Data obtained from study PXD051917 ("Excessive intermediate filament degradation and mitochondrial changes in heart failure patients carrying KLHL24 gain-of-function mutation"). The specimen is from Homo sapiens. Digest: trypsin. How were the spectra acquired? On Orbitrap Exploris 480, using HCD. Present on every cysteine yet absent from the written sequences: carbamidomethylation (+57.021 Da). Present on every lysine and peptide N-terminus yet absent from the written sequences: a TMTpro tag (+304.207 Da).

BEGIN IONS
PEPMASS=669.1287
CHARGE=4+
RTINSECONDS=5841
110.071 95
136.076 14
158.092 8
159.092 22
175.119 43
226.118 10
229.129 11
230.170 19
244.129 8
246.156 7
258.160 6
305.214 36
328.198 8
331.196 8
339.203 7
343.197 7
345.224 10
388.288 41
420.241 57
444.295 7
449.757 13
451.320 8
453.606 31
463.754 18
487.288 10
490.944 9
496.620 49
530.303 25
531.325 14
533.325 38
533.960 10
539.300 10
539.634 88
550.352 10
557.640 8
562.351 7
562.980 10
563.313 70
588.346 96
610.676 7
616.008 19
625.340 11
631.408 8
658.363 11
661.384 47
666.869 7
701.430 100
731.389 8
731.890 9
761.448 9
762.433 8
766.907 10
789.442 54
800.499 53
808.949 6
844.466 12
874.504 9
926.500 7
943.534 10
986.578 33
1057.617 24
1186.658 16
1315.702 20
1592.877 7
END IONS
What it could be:
1. DIQQHKEEAWVIGSVVAR (very high)
Precursor error: -1.4 ppm
Intensity explained: 79%
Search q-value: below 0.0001
Source protein: Trifunctional purine biosynthetic protein adenosine-3 (GART, P22102)
Location: 752-769
Measured neutral mass: 2672.486 Da
Residues whose order the peaks leave open: none
What each peak is: 175.119 y1 +R, 246.156 y2 +A, 345.224 y3 +V, 444.295 y4 +V, 531.325 y5 +S, 588.346 y6 +G, 701.430 y7 +I, 800.499 y8 +V, 986.578 y9 +W, 1057.617 y10 +A, 1186.658 y11 +E, 1315.702 y12 +E, 874.504 y13(2+) +K, 420.241 b1 +D, 533.325 b2 +I, 661.384 b3 +Q, 789.442 b4 +Q, 926.500 b5 +H, 463.754 b5(2+), 453.606 b6(3+) +K, 496.620 b7(3+) +E, 808.949 b8(2+) +E, 539.634 b8(3+), 844.466 b9(2+) +A, 563.313 b9(3+), 625.340 b10(3+) +W, 158.092 y1-17, 229.129 y2-17, 328.198 y3-17, 761.448 a4, 226.118 internal GSV-18, 244.129 internal GSV, 343.197 internal GSVV, 562.351 internal KE, 762.433 internal KEEA, 110.071 imm H, 159.092 imm W, 305.214 whole tag